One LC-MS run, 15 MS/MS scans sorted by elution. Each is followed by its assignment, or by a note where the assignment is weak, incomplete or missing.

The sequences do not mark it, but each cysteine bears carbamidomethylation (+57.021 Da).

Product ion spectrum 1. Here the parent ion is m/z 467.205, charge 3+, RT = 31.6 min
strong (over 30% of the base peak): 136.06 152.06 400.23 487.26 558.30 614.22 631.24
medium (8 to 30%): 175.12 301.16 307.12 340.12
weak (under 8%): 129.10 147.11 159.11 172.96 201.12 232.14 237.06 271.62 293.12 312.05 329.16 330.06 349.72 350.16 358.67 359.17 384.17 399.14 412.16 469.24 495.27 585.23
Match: QYHSDIASVS(ph)GR, almost certain
Molecular formula: C55H87N18O23P | Monoisotopic mass: 1398.5929 Da | Protein match: Protein bicaudal C homolog 1 (BICC1, Q9H694) | Protein positions: 962-973 | Protein's organism: Homo sapiens | Residues whose order the peaks leave open: Q1-D5, I6-A7, S8-V9
Annotation: {"175.12": "y1", "232.14": "y2", "293.12": "y5++", "301.16": "y3-H3PO4", "307.12": "b5-H2O++", "340.12": "internal HSD", "399.14": "y3", "400.23": "y4-H3PO4", "412.16": "b3-NH3", "487.26": "y5-H3PO4", "558.30": "y6-H3PO4", "585.23": "y5", "614.22": "b5-NH3", "631.24": "b5"}

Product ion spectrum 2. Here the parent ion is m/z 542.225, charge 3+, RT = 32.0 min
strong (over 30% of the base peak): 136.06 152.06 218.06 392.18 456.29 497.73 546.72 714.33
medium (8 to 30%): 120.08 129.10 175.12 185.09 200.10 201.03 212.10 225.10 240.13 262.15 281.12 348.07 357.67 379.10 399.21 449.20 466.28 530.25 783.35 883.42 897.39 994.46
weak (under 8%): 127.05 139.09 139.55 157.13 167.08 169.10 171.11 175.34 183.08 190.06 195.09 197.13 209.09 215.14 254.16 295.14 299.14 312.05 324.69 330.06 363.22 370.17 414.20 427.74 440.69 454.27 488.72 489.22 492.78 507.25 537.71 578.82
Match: GCLTTPNS(ph)PSMHSR, almost certain
Molecular formula: C61H102N21O25PS2 | Monoisotopic mass: 1623.6535 Da | Protein match: Protein cordon-bleu (COBL, O75128) | Protein positions: 262-275 | Protein's organism: Homo sapiens | Residues whose order the peaks leave open: G1-C2, L3-T5, P6-S8, P9-S10
Annotation: {"167.08": "internal PS-H2O", "175.12": "y1", "185.09": "internal PS", "190.06": "a2", "197.13": "internal LT-H2O", "212.10": "internal PN", "215.14": "internal LT", "218.06": "b2", "225.10": "internal HS", "262.15": "y2", "357.67": "y6++", "379.10": "internal PNS(ph)", "392.18": "y7-H3PO4++", "399.21": "y3", "414.20": "internal TTPN", "449.20": "y8-H3PO4++", "497.73": "y9-H3PO4++", "530.25": "y4", "537.71": "y9-H2O++", "546.72": "y9++", "714.33": "y6", "783.35": "y7-H3PO4", "897.39": "y8-H3PO4", "994.46": "y9-H3PO4"}

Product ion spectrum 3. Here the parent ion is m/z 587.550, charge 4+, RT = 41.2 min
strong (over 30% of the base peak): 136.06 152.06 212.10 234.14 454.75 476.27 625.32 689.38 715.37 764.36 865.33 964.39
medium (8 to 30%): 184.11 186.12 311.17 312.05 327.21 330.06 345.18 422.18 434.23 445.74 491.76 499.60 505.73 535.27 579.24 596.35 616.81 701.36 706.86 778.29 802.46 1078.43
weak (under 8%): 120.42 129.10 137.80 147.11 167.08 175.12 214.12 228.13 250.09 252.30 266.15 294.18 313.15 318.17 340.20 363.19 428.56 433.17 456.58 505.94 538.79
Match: GRLPNNSSRPST(ph)PTINVLESK, about even; GRLPNNSSRPS(ph)TPTINVLESK, less likely; GRLPNNS(ph)SRPSTPTINVLESK, less likely; GRLPNNSS(ph)RPSTPTINVLESK, less likely
Localization is not certain.
Protein match: Histone-lysine N-methyltransferase EZH2 (EZH2, Q15910) | Protein positions: 356-376 | Protein's organism: Homo sapiens
Annotation (top candidate): {"129.10": "y1-H2O", "147.11": "y1", "234.14": "y2", "318.17": "b6-NH3++", "327.21": "b3", "345.18": "y3-H2O", "363.19": "y3", "476.27": "y4", "491.76": "b9++", "625.32": "b12-H3PO4++", "689.38": "y6", "764.36": "b14-H2O++", "802.46": "y7"}

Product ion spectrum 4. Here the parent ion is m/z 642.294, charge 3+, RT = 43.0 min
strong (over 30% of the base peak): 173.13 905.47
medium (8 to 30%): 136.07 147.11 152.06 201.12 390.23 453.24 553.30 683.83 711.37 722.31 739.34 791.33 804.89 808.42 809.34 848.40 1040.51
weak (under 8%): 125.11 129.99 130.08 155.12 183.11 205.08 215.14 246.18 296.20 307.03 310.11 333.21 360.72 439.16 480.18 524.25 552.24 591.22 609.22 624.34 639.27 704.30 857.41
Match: LSLEGDHST(ph)PPSAYGSVK, about even; LSLEGDHS(ph)TPPSAYGSVK, about even; LS(ph)LEGDHSTPPSAYGSVK, less likely
Localization is not certain.
Annotation (top candidate): {"130.08": "y1-NH3", "147.11": "y1", "173.13": "a2", "183.11": "b2-H2O", "201.12": "b2", "246.18": "y2", "296.20": "b3-H2O", "310.11": "internal GDH", "333.21": "y3", "390.23": "y4", "439.16": "internal EGDH", "453.24": "y9++", "553.30": "y5", "624.34": "y6", "704.30": "y13-H2O++", "711.37": "y7", "808.42": "y8", "857.41": "y17-H3PO4++", "905.47": "y9"}

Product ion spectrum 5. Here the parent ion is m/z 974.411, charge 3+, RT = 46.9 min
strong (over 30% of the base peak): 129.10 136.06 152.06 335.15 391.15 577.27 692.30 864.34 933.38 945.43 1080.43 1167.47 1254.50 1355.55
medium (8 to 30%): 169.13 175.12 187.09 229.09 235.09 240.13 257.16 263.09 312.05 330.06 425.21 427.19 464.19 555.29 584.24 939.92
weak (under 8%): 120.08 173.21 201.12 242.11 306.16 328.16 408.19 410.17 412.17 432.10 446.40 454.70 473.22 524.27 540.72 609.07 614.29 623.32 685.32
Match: MMQKPGSNAPVGGNVTSSFS(ph)GDDLECR, almost certain
Molecular formula: C115H186N35O46PS3 | Monoisotopic mass: 2920.2191 Da | Residues whose order the peaks leave open: K4-A9, P10-N14, V15-S20, G21-D22
Annotation: {"120.08": "imm(F)", "175.12": "y1", "201.12": "internal VT", "229.09": "internal GGN", "235.09": "a2", "242.11": "internal PGS", "257.16": "internal QK", "263.09": "b2", "328.16": "b6-H2O++", "335.15": "y2", "391.15": "b3", "425.21": "internal PVGGN", "427.19": "internal PGSNA", "464.19": "y3", "473.22": "b9++", "540.72": "y9-H3PO4++", "577.27": "y4", "584.24": "y10-H3PO4++", "685.32": "b14++", "692.30": "y5", "864.34": "y7", "933.38": "y8-H3PO4", "939.92": "y18-H3PO4++", "945.43": "b9", "1080.43": "y9-H3PO4", "1167.47": "y10-H3PO4", "1254.50": "y11-H3PO4", "1355.55": "y12-H3PO4"}

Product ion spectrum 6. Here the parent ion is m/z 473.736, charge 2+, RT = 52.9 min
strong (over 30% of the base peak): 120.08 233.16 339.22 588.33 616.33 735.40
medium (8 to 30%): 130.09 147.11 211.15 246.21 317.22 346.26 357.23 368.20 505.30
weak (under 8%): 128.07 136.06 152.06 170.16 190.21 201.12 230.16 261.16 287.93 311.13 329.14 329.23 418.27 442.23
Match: LFT(ph)STGLK, almost certain
Molecular formula: C40H68N9O15P | Monoisotopic mass: 945.4572 Da | Protein match: A-kinase anchor protein 12 (AKAP12, Q02952) | Protein positions: 519-526 | Protein's organism: Homo sapiens | Residues whose order the peaks leave open: L1-F2, G6-L7
Annotation: {"120.08": "imm(F)", "130.09": "y1-NH3", "147.11": "y1", "201.12": "y4-NH3++", "233.16": "a2", "261.16": "b2", "317.22": "y3", "368.20": "y7-H3PO4++", "418.27": "y4", "505.30": "y5", "588.33": "y6-H3PO4", "735.40": "y7-H3PO4"}

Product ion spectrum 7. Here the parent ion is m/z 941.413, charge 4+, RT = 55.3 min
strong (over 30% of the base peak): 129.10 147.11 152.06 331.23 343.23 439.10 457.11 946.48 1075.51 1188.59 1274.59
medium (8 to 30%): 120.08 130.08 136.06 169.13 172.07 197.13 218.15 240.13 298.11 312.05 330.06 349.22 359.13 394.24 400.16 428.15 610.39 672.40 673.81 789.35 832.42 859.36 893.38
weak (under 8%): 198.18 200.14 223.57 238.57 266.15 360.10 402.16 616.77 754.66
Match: NGGS(ph)FEDDLSLGAEANHLHESDAQIENCNNILAK, about even; NGGSFEDDLS(ph)LGAEANHLHESDAQIENCNNILAK, less likely
Localization is not certain.
Protein match: Protein ITPRID2 (ITPRID2, P28290) | Protein positions: 108-141 | Protein's organism: Homo sapiens
Annotation (top candidate): {"120.08": "imm(F)", "129.10": "y1-H2O", "130.08": "y1-NH3", "147.11": "y1", "172.07": "b2", "218.15": "y2", "298.11": "b4-H3PO4", "331.23": "y3", "360.10": "internal EDD", "672.40": "y6", "832.42": "y7", "946.48": "y8", "1075.51": "y9", "1188.59": "y10", "1274.59": "y23++"}

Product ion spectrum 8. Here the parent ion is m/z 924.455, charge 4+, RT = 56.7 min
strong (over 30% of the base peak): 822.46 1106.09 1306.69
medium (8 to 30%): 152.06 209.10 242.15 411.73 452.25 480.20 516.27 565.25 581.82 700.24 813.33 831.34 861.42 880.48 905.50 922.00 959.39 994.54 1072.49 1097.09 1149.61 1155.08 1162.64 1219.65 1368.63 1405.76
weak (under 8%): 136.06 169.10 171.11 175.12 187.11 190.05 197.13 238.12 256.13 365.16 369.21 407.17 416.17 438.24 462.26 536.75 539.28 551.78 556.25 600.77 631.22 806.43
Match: AHSS(ph)PASLQLGAVSPGTLT(ph)PTGVVSGPAATPTAQHLR, more likely than not; AHS(ph)SPASLQLGAVSPGTLT(ph)PTGVVSGPAATPTAQHLR, less likely
Localization is not certain.
Protein match: Transcriptional coactivator YAP1 (YAP1, P46937) | Protein positions: 125-161 | Protein's organism: Homo sapiens
Annotation (top candidate): {"169.10": "internal PA", "171.11": "internal LG", "175.12": "y1", "187.11": "internal VS", "209.10": "b2", "238.12": "internal PAS-H2O", "242.15": "internal LQ", "256.13": "internal PAS", "365.16": "b4-H3PO4", "369.21": "internal PASL", "407.17": "b8-H2O++", "411.73": "y7++", "416.17": "b8++", "438.24": "internal PAATP", "462.26": "y8++", "480.20": "b9++", "516.27": "b11-H3PO4++", "536.75": "b10++", "539.28": "internal PAATPT", "551.78": "b12-H3PO4++", "556.25": "b11-H2O++", "565.25": "b11++", "581.82": "y11++", "600.77": "b12++", "631.22": "b6", "700.24": "b7-H2O", "813.33": "b8-H2O", "822.46": "y7", "831.34": "b8", "861.42": "b9-H3PO4", "880.48": "y18++", "905.50": "y8-H2O", "922.00": "y19-H3PO4++", "959.39": "b9", "994.54": "y9", "1072.49": "b10", "1106.09": "y23-H3PO4++", "1149.61": "y24-H3PO4++", "1155.08": "y23++", "1162.64": "y11", "1219.65": "y12", "1306.69": "y13", "1368.63": "b14-H2O", "1405.76": "y14"}

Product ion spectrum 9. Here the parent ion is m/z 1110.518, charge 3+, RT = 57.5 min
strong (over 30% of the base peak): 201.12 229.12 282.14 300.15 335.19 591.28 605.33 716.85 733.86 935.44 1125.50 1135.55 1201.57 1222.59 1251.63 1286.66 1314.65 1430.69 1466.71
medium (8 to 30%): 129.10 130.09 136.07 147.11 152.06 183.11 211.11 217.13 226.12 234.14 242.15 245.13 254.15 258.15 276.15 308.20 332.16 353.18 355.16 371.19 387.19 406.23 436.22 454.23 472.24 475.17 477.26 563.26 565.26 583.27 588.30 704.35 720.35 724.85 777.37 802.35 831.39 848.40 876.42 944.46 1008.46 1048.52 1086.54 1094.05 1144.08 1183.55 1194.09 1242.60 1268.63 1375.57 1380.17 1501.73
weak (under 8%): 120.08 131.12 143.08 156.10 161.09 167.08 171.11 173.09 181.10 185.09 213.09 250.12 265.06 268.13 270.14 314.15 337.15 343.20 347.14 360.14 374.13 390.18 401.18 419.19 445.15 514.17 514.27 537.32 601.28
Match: EVAATEEDVTRLPS(ph)PTSPFSSLSQDQAATSK, almost certain
Molecular formula: C137H222N37O57P | Monoisotopic mass: 3328.5348 Da | Protein match: LIM domain only protein 7 (LMO7, Q8WWI1) | Protein positions: 975-1005 | Protein's organism: Homo sapiens | Residues whose order the peaks leave open: E1-V2, E7-R11, P13-S14, P15-T16, P18-F19
Annotation: {"120.08": "imm(F)", "129.10": "y1-H2O", "130.09": "y1-NH3", "143.08": "internal AA", "147.11": "y1", "167.08": "internal SP-H2O", "171.11": "internal VA", "173.09": "internal AT", "185.09": "internal SP", "201.12": "a2", "211.11": "b2-H2O", "217.13": "internal PF-CO", "229.12": "b2", "234.14": "y2", "242.15": "internal VAA", "245.13": "internal PF", "265.06": "internal PS(ph)", "282.14": "b3-H2O", "300.15": "b3", "314.15": "internal SPF-H2O", "332.16": "internal SPF", "335.19": "y3", "343.20": "a4", "353.18": "b4-H2O", "360.14": "internal TEE", "371.19": "b4", "406.23": "y4", "419.19": "internal SPFS", "454.23": "b5-H2O", "472.24": "b5", "475.17": "internal TEED", "477.26": "y5", "583.27": "b6-H2O", "588.30": "y6-NH3", "601.28": "b6", "605.33": "y6", "720.35": "y7", "724.85": "y14-H2O++", "733.86": "y14++", "777.37": "y15++", "831.39": "y8-NH3", "848.40": "y8", "876.42": "y17++", "935.44": "y9", "1008.46": "y19++", "1048.52": "y10", "1094.05": "y21-H3PO4++", "1135.55": "y11", "1183.55": "b11-H2O", "1201.57": "b11", "1222.59": "y12", "1251.63": "y24-H3PO4++", "1286.66": "a12", "1314.65": "b12", "1466.71": "y14"}

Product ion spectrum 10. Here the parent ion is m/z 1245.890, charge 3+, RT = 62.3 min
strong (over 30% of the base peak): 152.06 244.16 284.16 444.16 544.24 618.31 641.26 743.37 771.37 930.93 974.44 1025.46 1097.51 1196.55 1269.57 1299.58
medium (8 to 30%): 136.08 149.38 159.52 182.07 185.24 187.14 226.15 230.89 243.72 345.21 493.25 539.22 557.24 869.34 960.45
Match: TLS(ph)MENIQSLNAAYATSGPMYLSDHENVGSETPK, about even; T(ph)LSMENIQSLNAAYATSGPMYLSDHENVGSETPK, less likely
Localization is not certain.
Protein match: ELKS/Rab6-interacting/CAST family member 1 (ERC1, Q8IUD2) | Protein positions: 53-86 | Protein's organism: Homo sapiens
Annotation (top candidate): {"136.08": "imm(Y)", "187.14": "a2", "226.15": "y2-H2O", "244.16": "y2", "284.16": "b3-H3PO4", "345.21": "y3", "544.24": "b5-H3PO4", "618.31": "y6", "771.37": "b7-H3PO4", "869.34": "b7", "930.93": "y17++", "960.45": "y9", "974.44": "y18++", "1097.51": "y10", "1299.58": "y12"}

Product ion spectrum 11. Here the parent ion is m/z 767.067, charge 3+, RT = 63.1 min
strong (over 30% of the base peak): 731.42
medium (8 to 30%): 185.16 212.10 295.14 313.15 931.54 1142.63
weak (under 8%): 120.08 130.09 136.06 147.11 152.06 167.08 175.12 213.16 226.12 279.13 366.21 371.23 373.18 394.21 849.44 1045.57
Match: LVGTPNPST(ph)PLPNTVPQFIAR, about even; LVGTPNPS(ph)TPLPNTVPQFIAR, less likely
Localization is not certain.
Protein match: RNA-binding protein with multiple splicing (RBPMS, Q93062) | Protein positions: 110-130 | Protein's organism: Homo sapiens
Annotation (top candidate): {"120.08": "imm(F)", "175.12": "y1", "185.16": "a2", "212.10": "internal PN", "213.16": "b2", "226.12": "internal PQ", "295.14": "internal TPN-H2O", "313.15": "internal TPN", "366.21": "y6++", "371.23": "b4", "373.18": "internal PQF", "731.42": "y6", "849.44": "b9-H3PO4", "931.54": "y8", "1045.57": "y9", "1142.63": "y10"}

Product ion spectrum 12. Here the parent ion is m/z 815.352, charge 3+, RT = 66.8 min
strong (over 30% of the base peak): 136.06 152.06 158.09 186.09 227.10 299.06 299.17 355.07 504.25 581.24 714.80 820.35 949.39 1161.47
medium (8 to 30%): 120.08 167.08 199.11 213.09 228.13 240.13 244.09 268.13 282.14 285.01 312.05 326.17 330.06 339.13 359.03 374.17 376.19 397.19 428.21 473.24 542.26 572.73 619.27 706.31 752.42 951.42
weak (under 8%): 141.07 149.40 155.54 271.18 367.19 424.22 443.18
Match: NALFPEVFS(ph)PTPDENSDQNSR, more likely than not; NALFPEVFSPT(ph)PDENSDQNSR, less likely
Localization is not certain.
Protein match: Mitotic interactor and substrate of PLK1 (MISP, Q8IVT2) | Protein positions: 567-587 | Protein's organism: Homo sapiens
Annotation (top candidate): {"120.08": "imm(F)", "158.09": "a2", "186.09": "b2", "199.11": "internal PT", "213.09": "internal PD", "227.10": "internal PE", "244.09": "internal EN", "271.18": "a3", "282.14": "b3-NH3", "299.17": "b3", "326.17": "internal PEV", "374.17": "internal FPE", "376.19": "y3", "473.24": "internal FPEV", "504.25": "y4", "572.73": "y10-NH3++", "581.24": "y10++", "619.27": "y5", "706.31": "y6", "714.80": "y13-H3PO4++", "820.35": "y7", "949.39": "y8", "1161.47": "y10"}

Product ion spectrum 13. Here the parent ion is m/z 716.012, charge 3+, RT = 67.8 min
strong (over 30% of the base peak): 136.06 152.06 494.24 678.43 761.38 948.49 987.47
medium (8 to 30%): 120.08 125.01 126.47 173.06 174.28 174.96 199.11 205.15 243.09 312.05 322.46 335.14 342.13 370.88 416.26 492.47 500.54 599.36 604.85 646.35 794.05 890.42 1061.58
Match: FRLS(ph)LFSDLPEDTELQR, more likely than not; FRLSLFS(ph)DLPEDTELQR, less likely
Localization is not certain.
Protein match: Rhotekin (RTKN, Q9BST9) | Protein positions: 27-43 | Protein's organism: Homo sapiens
Annotation (top candidate): {"120.08": "imm(F)", "342.13": "internal PED", "416.26": "y3", "494.24": "y8++", "599.36": "b5-H3PO4", "646.35": "y5", "761.38": "y6", "890.42": "y7", "948.49": "b8-H3PO4", "987.47": "y8", "1061.58": "b9-H3PO4"}

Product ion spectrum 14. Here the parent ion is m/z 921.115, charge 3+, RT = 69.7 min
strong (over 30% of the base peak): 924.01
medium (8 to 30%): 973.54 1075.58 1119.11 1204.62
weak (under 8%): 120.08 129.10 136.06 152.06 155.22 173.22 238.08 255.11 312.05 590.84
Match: NAS(ph)GDSGFVPNNILDIVRPPESGLGR, about even
Annotation: {"120.08": "imm(F)", "255.11": "b3-H3PO4", "590.84": "y11++", "924.01": "y17++", "973.54": "y18++", "1075.58": "y20++", "1119.11": "y21++"}

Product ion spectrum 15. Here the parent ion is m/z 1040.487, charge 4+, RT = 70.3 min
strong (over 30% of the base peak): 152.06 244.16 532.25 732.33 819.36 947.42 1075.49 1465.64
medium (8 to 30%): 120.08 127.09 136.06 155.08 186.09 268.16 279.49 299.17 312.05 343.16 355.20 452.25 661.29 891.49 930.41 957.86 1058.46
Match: GPLPSPTAGLEESSGQGPSS(ph)PVALLGQVQDFQQSAECQPK, about even; GPLPSPTAGLEESSGQGPS(ph)SPVALLGQVQDFQQSAECQPK, less likely; GPLPSPTAGLEES(ph)SGQGPSSPVALLGQVQDFQQSAECQPK, less likely; GPLPSPTAGLEESS(ph)GQGPSSPVALLGQVQDFQQSAECQPK, less likely
Localization is not certain.
Protein match: Pleckstrin homology domain-containing family G member 3 (PLEKHG3, A1L390) | Protein positions: 1150-1189 | Protein's organism: Homo sapiens
Annotation (top candidate): {"120.08": "imm(F)", "127.09": "a2", "155.08": "b2", "186.09": "internal GQ", "244.16": "y2", "268.16": "b3", "299.17": "internal LGQ", "343.16": "internal VQD", "355.20": "y3-NH3", "452.25": "b5", "532.25": "y4", "661.29": "y5", "732.33": "y6", "819.36": "y7", "891.49": "b10", "930.41": "y8-NH3", "947.42": "y8", "1058.46": "y9-NH3", "1075.49": "y9", "1465.64": "y12"}

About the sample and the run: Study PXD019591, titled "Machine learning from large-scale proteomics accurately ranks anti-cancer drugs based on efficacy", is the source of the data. Sample species: Homo sapiens. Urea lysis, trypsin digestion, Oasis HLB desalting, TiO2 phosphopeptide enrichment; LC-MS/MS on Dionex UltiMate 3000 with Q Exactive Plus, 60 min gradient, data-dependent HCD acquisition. Experimental condition: material: cancer cell line. enzyme=trypsin. The mass spectrometer used for acquisition was Q Exactive Plus.